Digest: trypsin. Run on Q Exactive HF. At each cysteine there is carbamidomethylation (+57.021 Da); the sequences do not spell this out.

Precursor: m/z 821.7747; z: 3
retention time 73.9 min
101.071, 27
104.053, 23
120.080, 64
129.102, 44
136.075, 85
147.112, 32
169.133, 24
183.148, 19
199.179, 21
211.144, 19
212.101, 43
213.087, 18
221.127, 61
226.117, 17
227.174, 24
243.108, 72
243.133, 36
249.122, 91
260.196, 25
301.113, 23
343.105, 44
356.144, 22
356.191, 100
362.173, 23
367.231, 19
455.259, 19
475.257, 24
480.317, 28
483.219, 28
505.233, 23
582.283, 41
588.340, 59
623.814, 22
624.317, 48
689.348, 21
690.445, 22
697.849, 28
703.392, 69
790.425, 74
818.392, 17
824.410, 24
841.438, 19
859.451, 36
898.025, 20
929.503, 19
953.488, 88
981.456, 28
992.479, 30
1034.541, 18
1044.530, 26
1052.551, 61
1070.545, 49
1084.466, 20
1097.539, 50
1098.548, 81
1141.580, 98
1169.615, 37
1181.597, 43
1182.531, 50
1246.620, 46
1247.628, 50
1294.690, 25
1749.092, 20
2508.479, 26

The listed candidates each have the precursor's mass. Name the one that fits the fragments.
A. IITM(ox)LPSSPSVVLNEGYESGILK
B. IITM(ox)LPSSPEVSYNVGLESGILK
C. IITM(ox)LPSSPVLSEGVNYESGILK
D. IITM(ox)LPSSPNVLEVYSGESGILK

IITM(ox)LPSSPNVLEVYSGESGILK, choice D. Matched b and y ions: 6 for A, 6 for B, 6 for C and 14 for D.

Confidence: confident, 99%
Peak annotations:
- 147.112: y1
- 260.196: y2
- 703.392: y7
- 790.425: y8
- 953.488: y9
- 1052.551: y10
- 1181.597: y11
- 1294.690: y12
- 227.174: b2
- 475.257: b4
- 588.340: b5
- 859.451: b8
- 1070.545: b10
- 1169.615: b11
- 129.102: y1-H2O
- 1034.541: y10-H2O
- 841.438: b8-H2O
- 199.179: a2
- 362.173: internal ITM(ox)
- 483.219: internal PSSPN
- 582.283: internal PSSPNV
- 104.053: imm. M
- 136.075: imm. Y